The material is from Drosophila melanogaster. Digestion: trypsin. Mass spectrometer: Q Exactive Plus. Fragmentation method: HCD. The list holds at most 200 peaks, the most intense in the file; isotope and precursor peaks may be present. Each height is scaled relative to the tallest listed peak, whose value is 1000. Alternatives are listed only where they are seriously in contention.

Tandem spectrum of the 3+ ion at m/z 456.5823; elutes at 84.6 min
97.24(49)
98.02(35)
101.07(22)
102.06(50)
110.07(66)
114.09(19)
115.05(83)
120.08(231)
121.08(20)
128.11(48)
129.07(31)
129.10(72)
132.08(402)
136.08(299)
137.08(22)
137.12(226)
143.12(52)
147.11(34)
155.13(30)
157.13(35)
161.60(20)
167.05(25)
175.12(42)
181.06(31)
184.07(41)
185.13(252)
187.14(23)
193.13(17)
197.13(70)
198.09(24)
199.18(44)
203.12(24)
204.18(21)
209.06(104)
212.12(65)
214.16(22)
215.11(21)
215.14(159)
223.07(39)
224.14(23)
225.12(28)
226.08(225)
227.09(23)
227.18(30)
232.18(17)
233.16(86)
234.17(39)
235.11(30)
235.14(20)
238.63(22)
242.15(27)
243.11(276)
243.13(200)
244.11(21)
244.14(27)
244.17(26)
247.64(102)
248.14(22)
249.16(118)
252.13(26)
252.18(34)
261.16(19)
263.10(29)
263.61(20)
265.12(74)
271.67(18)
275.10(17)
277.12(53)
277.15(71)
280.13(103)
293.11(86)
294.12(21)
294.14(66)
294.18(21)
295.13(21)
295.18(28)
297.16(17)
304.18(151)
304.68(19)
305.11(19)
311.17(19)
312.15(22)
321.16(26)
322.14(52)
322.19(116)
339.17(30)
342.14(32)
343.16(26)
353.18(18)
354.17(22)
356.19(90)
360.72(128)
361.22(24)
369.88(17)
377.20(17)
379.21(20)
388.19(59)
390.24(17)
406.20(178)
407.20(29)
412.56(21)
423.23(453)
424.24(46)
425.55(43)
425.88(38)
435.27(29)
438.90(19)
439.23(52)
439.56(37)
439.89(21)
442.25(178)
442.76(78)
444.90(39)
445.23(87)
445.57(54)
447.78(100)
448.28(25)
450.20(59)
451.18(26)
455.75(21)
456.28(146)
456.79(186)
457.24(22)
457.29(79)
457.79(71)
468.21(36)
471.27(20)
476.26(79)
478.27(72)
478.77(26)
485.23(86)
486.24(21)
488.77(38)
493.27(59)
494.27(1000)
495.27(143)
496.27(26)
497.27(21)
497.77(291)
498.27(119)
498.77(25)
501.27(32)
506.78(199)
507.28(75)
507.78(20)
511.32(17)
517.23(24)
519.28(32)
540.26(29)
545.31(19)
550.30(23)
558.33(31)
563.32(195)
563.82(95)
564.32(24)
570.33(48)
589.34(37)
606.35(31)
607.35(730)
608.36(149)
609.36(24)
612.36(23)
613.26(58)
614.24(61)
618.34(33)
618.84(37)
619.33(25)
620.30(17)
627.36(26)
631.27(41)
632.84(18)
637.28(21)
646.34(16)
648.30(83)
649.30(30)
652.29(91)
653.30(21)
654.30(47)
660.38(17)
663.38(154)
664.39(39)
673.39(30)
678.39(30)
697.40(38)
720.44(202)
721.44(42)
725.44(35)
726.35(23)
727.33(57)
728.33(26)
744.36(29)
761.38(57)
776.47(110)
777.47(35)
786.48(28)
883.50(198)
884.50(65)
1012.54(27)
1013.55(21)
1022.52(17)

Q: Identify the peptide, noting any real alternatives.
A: NQLEYLLATHR[Label:13C(6)15N(4)]
Estimated confidence: secure

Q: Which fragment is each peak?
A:
y4: 494.27
y5: 607.35
y3: 423.23
Imm-Y: 136.08
y8-H2O++: 497.77
b2: 243.11
y1: 185.13
b2-NH3: 226.08
y6: 720.44
internal LE: 243.13
y8++: 506.78
y7: 883.50
y9++: 563.32
y7++: 442.25
internal LEY: 406.20
internal LE-CO: 215.14
y5++: 304.18
y5 isotope: 608.36
y4 isotope: 495.27
y6++: 360.72
y8-H2O++ isotope: 498.27
internal YL-CO: 249.16
y2: 322.19
y4++: 247.64
y9++ isotope: 563.82
b3: 356.19
b4: 485.23
internal EY: 293.11
b5: 648.30
y4-H2O: 476.26
y7++ isotope: 442.76
y8++ isotope: 507.28
internal EY-CO: 265.12
internal YL: 277.15
Imm-H: 110.07
y3++: 212.12
y7 isotope: 884.50
internal LEY-H2O: 388.19
b6: 761.38
Imm-E: 102.06
y3 isotope: 424.24
internal LL-CO: 199.18
y6 isotope: 721.44
b5-NH3: 631.27
y5-H2O: 589.34
y10-NH3++: 618.84
b4-NH3: 468.21
y10-H2O++: 618.34
internal LEYL: 519.28
b5 isotope: 649.30
internal LL: 227.18
b3-NH3: 339.17
b6-NH3: 744.36
internal LEY isotope: 407.20
internal LE-H2O: 225.12
y5-H2O++: 295.18
internal LE isotope: 244.14
internal QL: 242.15
y8: 1012.54
y4 2nd isotope: 496.27
y8-H2O++ 2nd isotope: 498.77
y10-NH3++ isotope: 619.33
y9++ 2nd isotope: 564.32
y5 2nd isotope: 609.36
y6++ isotope: 361.22
b2-NH3 isotope: 227.09
Imm-Q: 101.07
y4++ isotope: 248.14
internal QL-CO: 214.16
Imm-Y isotope: 137.08
a4: 457.24
y4-H2O++: 238.63
a2: 215.11
b4 isotope: 486.24
internal EY isotope: 294.12
b2 isotope: 244.11
y8 isotope: 1013.55
y2++: 161.60
y8++ 2nd isotope: 507.78
y5++ isotope: 304.68
internal YLL: 390.24
a5: 620.30
internal EY-H2O: 275.10

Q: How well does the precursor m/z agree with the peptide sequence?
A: Computed m/z 456.5817, giving +1.3 ppm error.